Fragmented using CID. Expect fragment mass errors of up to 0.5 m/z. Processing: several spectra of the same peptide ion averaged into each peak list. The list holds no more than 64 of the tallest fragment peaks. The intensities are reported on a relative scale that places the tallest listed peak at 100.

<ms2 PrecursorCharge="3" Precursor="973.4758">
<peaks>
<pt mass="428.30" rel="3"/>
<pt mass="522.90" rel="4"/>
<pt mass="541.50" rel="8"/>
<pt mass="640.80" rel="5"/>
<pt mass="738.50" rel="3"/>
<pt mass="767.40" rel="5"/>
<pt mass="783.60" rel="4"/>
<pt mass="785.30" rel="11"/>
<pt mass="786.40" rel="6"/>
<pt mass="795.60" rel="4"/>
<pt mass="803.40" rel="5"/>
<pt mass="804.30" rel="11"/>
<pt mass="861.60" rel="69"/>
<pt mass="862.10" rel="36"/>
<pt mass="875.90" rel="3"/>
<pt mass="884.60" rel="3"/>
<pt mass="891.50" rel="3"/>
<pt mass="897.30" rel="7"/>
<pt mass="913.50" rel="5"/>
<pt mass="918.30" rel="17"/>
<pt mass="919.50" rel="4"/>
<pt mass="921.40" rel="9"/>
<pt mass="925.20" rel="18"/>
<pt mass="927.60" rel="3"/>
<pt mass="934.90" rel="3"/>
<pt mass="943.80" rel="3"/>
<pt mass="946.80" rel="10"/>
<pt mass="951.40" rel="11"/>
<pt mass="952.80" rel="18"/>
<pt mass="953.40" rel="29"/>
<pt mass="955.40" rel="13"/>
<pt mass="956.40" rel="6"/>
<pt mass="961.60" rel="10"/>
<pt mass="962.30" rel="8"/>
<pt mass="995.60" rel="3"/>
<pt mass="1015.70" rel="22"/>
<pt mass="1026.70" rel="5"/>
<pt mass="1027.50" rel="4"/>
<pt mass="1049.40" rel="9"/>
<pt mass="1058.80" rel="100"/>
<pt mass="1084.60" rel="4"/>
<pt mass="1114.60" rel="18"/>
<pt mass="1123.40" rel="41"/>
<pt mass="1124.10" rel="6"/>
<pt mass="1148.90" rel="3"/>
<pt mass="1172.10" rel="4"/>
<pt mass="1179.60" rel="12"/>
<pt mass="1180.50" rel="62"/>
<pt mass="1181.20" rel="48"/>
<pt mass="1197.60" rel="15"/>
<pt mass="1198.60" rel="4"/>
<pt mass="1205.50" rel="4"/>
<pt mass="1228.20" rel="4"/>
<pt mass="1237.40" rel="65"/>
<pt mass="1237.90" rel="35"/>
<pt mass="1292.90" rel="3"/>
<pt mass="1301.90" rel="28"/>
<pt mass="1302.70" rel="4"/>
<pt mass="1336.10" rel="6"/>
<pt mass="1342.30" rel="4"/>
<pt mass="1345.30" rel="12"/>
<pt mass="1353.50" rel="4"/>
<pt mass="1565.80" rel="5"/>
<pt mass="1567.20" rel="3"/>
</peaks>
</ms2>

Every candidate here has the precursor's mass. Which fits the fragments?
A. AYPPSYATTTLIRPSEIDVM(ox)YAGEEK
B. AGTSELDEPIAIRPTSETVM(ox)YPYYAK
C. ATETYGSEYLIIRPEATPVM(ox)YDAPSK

B, sequence AGTSELDEPIAIRPTSETVM(ox)YPYYAK.

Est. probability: 0.99
Explained peaks:
428.30: b5-H2O
640.80: y10 2+
767.40: b15-H2O 2+
783.60: y13 2+
785.30: b8-H2O
803.40: b8
804.30: y6
861.60: y14 2+
884.60: b17 2+
918.30: y15 2+
934.90: b18 2+
951.40: y7
953.40: y16 2+
1058.80: y18 2+
1084.60: b11
1123.40: y19 2+
1179.60: b12-H2O or b22-NH3 2+
1180.50: y20 2+
1197.60: b12
1198.60: b12 iso1
1228.20: y21-H2O 2+
1237.40: y21 2+
1301.90: y22 2+
1345.30: y23 2+
1353.50: b13
1565.80: y13